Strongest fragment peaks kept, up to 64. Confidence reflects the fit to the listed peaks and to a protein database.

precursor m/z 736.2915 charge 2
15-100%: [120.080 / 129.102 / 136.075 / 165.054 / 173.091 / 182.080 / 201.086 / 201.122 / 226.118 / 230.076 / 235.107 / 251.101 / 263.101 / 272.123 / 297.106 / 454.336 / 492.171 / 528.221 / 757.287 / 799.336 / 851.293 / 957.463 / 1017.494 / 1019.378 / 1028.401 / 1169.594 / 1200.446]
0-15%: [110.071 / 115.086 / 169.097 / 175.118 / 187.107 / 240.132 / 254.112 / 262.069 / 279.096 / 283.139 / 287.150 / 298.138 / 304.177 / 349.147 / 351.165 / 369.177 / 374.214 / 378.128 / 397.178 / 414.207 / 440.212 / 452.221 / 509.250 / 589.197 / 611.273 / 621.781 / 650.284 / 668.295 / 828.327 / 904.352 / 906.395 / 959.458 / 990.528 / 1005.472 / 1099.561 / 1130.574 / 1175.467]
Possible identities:
* EAAPAGGGMGGGDFDY | 95%
Mods: none
Monoisotopic mass: 1470.5722 Da
Mass error: -2.5 ppm
Matched intensity: 53%
Cleavages seen: 9 of 15
Neutral mass: 1470.568 Da
Residues the ladder does not order: E1-A2, M9-G10, G11-D13
Matched peaks: 182.080 y1; 120.080 imm. F; 297.106 y2; 136.075 imm. Y; 201.086 b2; 263.101 int DF; 1200.446 y13; 226.118 int PAG; 799.336 b10; 272.123 b3; 173.091 a2; 235.107 int DF-CO; 1028.401 b13; 230.076 int GGD; 169.097 int AP; 279.096 y2-H2O; 254.112 b3-H2O; 440.212 b5; 351.165 b4-H2O; 378.128 int DFD; 611.273 b8; 1175.467 b14; 283.139 int PAGG; 240.132 int AAP; 369.177 b4

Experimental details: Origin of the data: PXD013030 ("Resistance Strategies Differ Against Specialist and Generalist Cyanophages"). The sample: organism: Synechococcus; treatment: cyanophage infection. Peptides were produced with trypsin as the protease. MS instrument: Q Exactive | fragmentation: HCD.